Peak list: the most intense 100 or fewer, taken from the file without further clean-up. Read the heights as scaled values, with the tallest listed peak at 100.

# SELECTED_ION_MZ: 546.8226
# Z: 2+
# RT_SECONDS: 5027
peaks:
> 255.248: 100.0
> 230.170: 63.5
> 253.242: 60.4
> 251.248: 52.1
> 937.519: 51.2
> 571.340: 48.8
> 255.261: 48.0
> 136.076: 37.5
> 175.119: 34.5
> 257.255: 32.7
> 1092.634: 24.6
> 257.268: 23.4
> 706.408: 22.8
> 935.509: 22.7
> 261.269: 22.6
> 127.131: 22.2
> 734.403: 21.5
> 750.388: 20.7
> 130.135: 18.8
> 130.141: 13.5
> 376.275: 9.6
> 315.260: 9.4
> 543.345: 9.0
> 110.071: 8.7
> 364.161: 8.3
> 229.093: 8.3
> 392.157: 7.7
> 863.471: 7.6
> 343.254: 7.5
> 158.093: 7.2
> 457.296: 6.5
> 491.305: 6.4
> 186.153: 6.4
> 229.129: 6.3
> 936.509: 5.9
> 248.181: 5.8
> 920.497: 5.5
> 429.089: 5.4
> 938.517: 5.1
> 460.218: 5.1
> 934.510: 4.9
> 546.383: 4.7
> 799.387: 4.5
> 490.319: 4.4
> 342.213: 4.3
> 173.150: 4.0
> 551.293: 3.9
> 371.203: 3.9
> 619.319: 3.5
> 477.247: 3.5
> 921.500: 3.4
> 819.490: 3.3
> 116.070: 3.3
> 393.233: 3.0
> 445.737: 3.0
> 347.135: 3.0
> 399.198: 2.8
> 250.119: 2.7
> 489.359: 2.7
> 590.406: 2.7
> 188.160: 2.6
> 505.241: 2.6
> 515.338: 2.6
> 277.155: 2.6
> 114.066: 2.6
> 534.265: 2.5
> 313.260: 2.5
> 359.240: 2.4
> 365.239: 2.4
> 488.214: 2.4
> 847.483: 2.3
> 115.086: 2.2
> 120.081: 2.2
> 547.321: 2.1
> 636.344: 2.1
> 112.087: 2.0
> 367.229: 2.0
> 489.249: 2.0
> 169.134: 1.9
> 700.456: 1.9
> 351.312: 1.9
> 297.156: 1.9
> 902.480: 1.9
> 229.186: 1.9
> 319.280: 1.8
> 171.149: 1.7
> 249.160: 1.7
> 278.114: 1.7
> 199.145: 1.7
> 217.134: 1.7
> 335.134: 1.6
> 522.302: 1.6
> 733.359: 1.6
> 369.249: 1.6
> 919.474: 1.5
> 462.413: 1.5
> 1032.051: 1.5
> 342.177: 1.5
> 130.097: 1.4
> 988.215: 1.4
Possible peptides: {"[TMT6plex]-IGGNYLAR": "99%"}
Modifications: a TMT 6/10/11-plex tag on the N-terminus; Protein: Aspartate aminotransferase (A0A3Q2FD41)
Annotation: 112.087 (immonium R-NH3); 127.131 (tag reporter); 130.135 (tag reporter); 130.141 (tag reporter); 136.076 (immonium Y); 158.093 (y1-NH3); 175.119 (y1); 229.093 (internal GGN); 229.129 (y2-NH3); 230.170 (tag ion); 315.260 (a1); 335.134 (internal GNY); 342.213 (y3-NH3); 343.254 (b1); 359.240 (y3); 392.157 (internal GGNY); 457.296 (b3); 522.302 (y4); 543.345 (a4); 571.340 (b4); 619.319 (y5-NH3); 636.344 (y5); 706.408 (a5); 733.359 (y7-NH3); 734.403 (b5); 750.388 (y7); 819.490 (a6); 847.483 (b6); 1092.634 (prec)

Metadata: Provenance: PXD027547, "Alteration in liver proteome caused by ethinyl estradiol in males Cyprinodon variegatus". Origin (species): Cyprinodon variegatus. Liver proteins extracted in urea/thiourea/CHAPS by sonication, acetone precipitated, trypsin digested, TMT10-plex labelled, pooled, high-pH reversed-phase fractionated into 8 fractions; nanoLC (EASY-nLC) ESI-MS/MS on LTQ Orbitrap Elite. Sample conditions: run type: fraction series; material: liver; sex: male; TMT mix: 5 ethinyl estradiol 100 ng/L pools and 5 solvent control (DMSO) pools; time: 7 days exposure. Digestion protease: trypsin. Instrument | LTQ Orbitrap Elite.